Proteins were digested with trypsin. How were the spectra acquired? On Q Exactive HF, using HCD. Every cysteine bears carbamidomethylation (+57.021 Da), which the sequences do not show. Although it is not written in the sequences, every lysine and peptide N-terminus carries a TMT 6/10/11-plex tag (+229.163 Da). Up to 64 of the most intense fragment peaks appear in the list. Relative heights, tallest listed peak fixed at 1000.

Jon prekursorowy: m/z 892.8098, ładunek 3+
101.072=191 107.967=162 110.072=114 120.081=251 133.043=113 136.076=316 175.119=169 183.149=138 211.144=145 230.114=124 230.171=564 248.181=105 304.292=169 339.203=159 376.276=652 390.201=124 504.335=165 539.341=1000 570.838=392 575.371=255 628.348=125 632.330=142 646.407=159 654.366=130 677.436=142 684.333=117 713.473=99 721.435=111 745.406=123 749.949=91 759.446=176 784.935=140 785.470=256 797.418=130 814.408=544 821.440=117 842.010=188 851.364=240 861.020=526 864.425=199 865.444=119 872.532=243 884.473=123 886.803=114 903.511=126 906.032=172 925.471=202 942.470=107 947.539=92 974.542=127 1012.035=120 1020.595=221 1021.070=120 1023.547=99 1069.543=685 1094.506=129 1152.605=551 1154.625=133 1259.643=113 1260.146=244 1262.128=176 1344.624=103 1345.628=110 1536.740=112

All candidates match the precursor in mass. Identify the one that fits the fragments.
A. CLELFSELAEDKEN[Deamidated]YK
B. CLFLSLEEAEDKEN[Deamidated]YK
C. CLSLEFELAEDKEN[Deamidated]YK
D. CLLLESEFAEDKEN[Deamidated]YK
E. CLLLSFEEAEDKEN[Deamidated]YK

A
The b and y ion matches total 12 for A, 9 for B, 10 for C, 9 for D and 9 for E.

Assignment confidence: 99%
Labelled peaks: imm(F) at 120.081 | imm(C(cam)) at 133.043 | imm(Y) at 136.076 | intact tag at 230.171 | y1 at 376.276 | b1 at 390.201 | y2 at 539.341 | y5^2 at 570.838 | y6^2 at 628.348 | b3 at 632.330 | y3 at 654.366 | b4 at 745.406 | y9^2 at 784.935 | y11-NH3^2 at 884.473 | p-H2O^3 at 886.803 | b13^2 at 1012.035 | b14^2 at 1069.543 | b11 at 1536.740